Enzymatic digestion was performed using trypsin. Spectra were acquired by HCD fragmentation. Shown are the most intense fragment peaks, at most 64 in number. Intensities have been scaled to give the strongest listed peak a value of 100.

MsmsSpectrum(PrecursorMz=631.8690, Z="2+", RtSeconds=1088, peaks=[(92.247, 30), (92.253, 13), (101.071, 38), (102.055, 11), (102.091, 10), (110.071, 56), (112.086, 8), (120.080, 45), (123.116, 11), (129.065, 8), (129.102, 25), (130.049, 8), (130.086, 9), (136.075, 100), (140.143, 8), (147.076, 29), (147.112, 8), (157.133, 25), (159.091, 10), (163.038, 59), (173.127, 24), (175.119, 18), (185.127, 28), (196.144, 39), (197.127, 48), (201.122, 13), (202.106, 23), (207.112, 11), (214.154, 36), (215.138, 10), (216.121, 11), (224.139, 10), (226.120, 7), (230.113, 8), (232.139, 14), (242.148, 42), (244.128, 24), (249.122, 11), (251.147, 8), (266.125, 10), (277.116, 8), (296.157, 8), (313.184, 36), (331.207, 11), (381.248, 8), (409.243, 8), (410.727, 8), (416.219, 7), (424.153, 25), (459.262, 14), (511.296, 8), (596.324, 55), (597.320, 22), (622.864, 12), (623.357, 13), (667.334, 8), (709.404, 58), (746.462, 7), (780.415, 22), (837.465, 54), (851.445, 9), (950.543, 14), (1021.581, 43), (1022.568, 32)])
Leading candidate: QLALQLHQVGR
Confidence in the match: confident
Modifications: none
Molecular formula: C55H95N19O15
Calculated monoisotopic mass: 1261.7255 Da
Precursor error: -1.6 ppm
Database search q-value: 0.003
Fragment assignments: 175.119 y1, 232.139 y2, 331.207 y3, 459.262 y4, 596.324 y5, 709.404 y6, 837.465 y7, 950.543 y8, 1021.581 y9, 511.296 y9++, 242.148 b2, 313.184 b3, 410.727 y7-NH3++, 224.139 b2-H2O, 296.157 b3-NH3, 409.243 b4-NH3, 101.071 a1, 214.154 a2, 622.864 precursor-H2O++, 623.357 precursor-NH3++, 110.071 imm. H, 112.086 imm. R-NH3